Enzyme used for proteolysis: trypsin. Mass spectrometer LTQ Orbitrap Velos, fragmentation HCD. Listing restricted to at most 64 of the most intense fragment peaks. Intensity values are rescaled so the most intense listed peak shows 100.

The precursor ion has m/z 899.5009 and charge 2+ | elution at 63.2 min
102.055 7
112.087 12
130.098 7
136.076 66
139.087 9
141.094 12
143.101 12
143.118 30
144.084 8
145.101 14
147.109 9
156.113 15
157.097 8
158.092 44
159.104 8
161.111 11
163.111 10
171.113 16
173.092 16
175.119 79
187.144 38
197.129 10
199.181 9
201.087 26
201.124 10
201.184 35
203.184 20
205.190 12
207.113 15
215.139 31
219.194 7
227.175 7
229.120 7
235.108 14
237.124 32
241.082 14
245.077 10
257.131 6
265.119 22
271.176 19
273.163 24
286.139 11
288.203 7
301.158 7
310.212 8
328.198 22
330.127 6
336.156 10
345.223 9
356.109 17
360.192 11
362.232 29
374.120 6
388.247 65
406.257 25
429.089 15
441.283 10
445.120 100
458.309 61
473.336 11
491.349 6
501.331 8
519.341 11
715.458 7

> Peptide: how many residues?
Residue count: 13.

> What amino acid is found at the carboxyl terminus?
R = arginine.

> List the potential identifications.
[iTRAQ8plex]-TILTYAEEDLGLR - secure, 99%

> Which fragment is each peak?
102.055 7 imm(E)
112.087 12 imm(R-NH3)
130.098 7 n/a
136.076 66 imm(Y)
139.087 9 n/a
141.094 12 n/a
143.101 12 n/a
143.118 30 n/a
144.084 8 n/a
145.101 14 n/a
147.109 9 n/a
156.113 15 n/a
157.097 8 n/a
158.092 44 y1-NH3
159.104 8 n/a
161.111 11 n/a
163.111 10 n/a
171.113 16 n/a
173.092 16 n/a
175.119 79 y1
187.144 38 n/a
197.129 10 n/a
199.181 9 n/a
201.087 26 n/a
201.124 10 n/a
201.184 35 n/a
203.184 20 n/a
205.190 12 n/a
207.113 15 n/a
215.139 31 n/a
219.194 7 n/a
227.175 7 n/a
229.120 7 n/a
235.108 14 n/a
237.124 32 n/a
241.082 14 n/a
245.077 10 n/a
257.131 6 n/a
265.119 22 n/a
271.176 19 y2-NH3
273.163 24 n/a
286.139 11 int. DLG
288.203 7 y2
301.158 7 n/a
310.212 8 n/a
328.198 22 y3-NH3
330.127 6 int. AEE
336.156 10 int. TYA
345.223 9 y3
356.109 17 int. EED-H2O
360.192 11 n/a
362.232 29 n/a
374.120 6 int. EED
388.247 65 n/a
406.257 25 b1
429.089 15 n/a
441.283 10 y4-NH3
445.120 100 n/a
458.309 61 y4
473.336 11 n/a
491.349 6 a2
501.331 8 b2-H2O
519.341 11 b2
715.458 7 b4-H2O

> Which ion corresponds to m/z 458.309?
Ion y4 is the peak at m/z 458.309: the last 4 residues (LGLR), charge 1+.

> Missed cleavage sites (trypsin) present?
Zero missed sites.

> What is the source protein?
Dedicator of cytokinesis 6 (Dock6, A0A8I6ANH8, Rattus norvegicus), residues 1601 to 1613.